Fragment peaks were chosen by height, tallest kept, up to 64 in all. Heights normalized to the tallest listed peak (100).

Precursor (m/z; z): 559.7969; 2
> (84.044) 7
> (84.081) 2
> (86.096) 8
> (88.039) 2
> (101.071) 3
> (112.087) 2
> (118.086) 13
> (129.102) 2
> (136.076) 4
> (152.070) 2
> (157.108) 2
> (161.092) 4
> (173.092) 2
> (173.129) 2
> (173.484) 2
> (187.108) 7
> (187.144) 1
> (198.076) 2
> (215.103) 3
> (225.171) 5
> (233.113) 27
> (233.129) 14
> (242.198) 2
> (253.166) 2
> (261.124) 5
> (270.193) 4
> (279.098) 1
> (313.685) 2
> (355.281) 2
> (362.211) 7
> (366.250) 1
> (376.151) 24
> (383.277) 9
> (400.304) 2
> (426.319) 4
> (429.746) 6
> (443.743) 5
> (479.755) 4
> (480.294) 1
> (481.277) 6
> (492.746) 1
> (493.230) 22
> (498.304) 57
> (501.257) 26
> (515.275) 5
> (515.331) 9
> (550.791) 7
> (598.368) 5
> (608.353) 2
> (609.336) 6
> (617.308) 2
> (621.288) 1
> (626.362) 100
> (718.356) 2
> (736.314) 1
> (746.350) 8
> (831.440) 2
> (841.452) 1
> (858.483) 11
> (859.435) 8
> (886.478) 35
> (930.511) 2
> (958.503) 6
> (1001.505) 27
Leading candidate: RILDQPYDV, probability 99%
Mods: none | Molecular formula: C50H79N13O16 | Calculated monoisotopic mass: 1117.5768 Da | Precursor mass error: +2.2 ppm | Share of listed intensity explained: 83% | Cleavages seen: 7 of 8 | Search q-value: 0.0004 | Source protein: FHF complex subunit HOOK interacting protein 2A (FHIP2A, Q5W0V3) | Precursor neutral mass: 1117.579 Da | Residues the ladder does not order: R1-I2
Fragment annotation: b5 (626.362); b4 (498.304); b7 (886.478); y2 (233.113); b8 (1001.505); b8^2+ (501.257); PYD internal (376.151); y4 (493.230); PY-28 internal (233.129); y1 (118.086); a7 (858.483); b3 (383.277); L/I immonium (86.096); precursor-18^2+ (550.791); Q-17 immonium (84.044); b6^2+ (362.211); b5-17 (609.336); b4-17 (481.277); a5 (598.368); b7^2+ (443.743); PY internal (261.124); b2 (270.193); Y immonium (136.076); y2-18 (215.103); Q immonium (101.071); R-17 immonium (112.087); b5^2+ (313.685); a2 (242.198); a3 (355.281); D immonium (88.039); b2-17 (253.166); b5-18 (608.353); YD internal (279.098); b8-17^2+ (492.746); y5 (621.288); b3-17 (366.250); b4-18 (480.294); y6 (736.314)

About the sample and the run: The sample material stems from Homo sapiens. The sample: run type: fraction series; strain: SK-N-MC expressing HLA-A*02:01; material: cells; health: Ewing sarcoma; treatment: interferon gamma; dose: 100 IU/mL; time: 24 h; extract: HLA class I peptides (bb7.2 immunoprecipitation); fraction: 8. No digest: the peptides were measured without adding a protease. Spectra from Orbitrap Fusion, fragmentation method HCD.